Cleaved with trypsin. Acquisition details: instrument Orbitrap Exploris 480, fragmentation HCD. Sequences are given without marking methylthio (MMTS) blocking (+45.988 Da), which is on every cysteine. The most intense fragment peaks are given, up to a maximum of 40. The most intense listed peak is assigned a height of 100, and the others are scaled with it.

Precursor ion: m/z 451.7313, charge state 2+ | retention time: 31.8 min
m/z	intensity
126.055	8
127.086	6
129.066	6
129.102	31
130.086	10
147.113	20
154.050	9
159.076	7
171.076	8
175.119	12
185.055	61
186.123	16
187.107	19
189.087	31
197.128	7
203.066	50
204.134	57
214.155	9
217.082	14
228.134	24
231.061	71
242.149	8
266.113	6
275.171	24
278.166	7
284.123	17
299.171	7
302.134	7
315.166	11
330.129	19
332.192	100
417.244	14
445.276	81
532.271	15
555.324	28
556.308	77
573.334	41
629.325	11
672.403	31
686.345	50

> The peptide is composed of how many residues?
9 residues in total.

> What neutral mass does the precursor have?
Applying (m/z − 1.00728) × 2 yields 901.448 Da.

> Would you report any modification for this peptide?
Modifications to report: none.

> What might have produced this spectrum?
{"DDVQIGAGK": 0.99}

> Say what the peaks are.
- y1+ +K, 147.113
- y2+ +G, 204.134
- y3+ +A, 275.171
- y4+ +G, 332.192
- y5+ +I, 445.276
- y6+ +Q, 573.334
- y7+ +V, 672.403
- b2+ +DD, 231.061
- b3+ +V, 330.129
- y1-H2O+, 129.102
- y1-NH3+, 130.086
- y2-H2O+, 186.123
- y2-NH3+, 187.107
- y4-NH3+, 315.166
- y6-NH3+, 556.308
- a2+, 203.066
- a3+, 302.134
- int(GA), 129.066
- int(QI-CO), 214.155
- int(VQ), 228.134
- int(QI), 242.149
- int(QIG), 299.171

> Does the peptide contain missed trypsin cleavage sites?
No missed cleavages.

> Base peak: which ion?
The ion y4+ accounts for m/z 332.192: the last 4 residues (GAGK), charge 1+.

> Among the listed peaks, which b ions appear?
b2 and b3.

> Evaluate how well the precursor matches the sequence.
Compared with the calculated m/z (451.7325), the error amounts to -2.7 ppm.